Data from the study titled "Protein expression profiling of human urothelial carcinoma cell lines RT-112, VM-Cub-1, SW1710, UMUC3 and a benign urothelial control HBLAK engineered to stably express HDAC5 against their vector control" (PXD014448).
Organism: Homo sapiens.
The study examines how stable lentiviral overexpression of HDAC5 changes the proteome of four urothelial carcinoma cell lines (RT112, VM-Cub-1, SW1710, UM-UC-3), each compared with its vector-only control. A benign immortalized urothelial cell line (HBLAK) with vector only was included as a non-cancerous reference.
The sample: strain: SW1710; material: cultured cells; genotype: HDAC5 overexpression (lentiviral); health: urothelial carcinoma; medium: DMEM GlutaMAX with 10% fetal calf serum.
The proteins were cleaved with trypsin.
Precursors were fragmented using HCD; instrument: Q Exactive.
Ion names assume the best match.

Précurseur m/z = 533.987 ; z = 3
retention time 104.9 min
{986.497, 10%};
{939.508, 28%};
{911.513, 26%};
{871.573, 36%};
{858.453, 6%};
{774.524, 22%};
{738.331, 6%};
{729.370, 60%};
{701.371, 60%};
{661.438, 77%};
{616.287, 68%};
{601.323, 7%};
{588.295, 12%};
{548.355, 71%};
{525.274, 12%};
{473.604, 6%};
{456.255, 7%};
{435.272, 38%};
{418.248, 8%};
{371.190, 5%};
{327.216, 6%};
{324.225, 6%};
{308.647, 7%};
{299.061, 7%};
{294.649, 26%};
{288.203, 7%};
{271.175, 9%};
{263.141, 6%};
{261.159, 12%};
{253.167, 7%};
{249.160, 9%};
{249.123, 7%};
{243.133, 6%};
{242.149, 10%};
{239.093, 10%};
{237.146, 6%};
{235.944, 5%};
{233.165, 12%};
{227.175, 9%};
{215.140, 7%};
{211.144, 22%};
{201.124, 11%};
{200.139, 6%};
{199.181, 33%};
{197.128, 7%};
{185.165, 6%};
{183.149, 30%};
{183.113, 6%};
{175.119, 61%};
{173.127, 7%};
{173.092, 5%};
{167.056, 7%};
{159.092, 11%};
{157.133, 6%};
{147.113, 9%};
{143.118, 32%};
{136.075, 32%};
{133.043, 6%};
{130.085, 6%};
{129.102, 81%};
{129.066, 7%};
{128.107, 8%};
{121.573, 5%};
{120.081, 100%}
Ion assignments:
y1 175.119
y2 288.203
y3 435.272
y4 548.355
y5 661.438
y6 774.524
y7 871.573
b2 327.216
b3 456.255
b4 616.287
b4++ 308.647
b5 729.370
b7 939.508
y2-NH3 271.175
y3-NH3 418.248
a1 143.118
a4 588.295
a5 701.371
a7 911.513
internal LP-CO 183.149
internal LI-CO 199.181
internal LP 211.144
internal LI 227.175
internal IF-CO 233.165
internal IF 261.159
Imm-F 120.081
Imm-C(cam) 133.043
Potential peptides: {"[Carbamidomethyl]-LREC[Carbamidomethyl]LPLIIFLR": 0.70, "anything else": 0.30}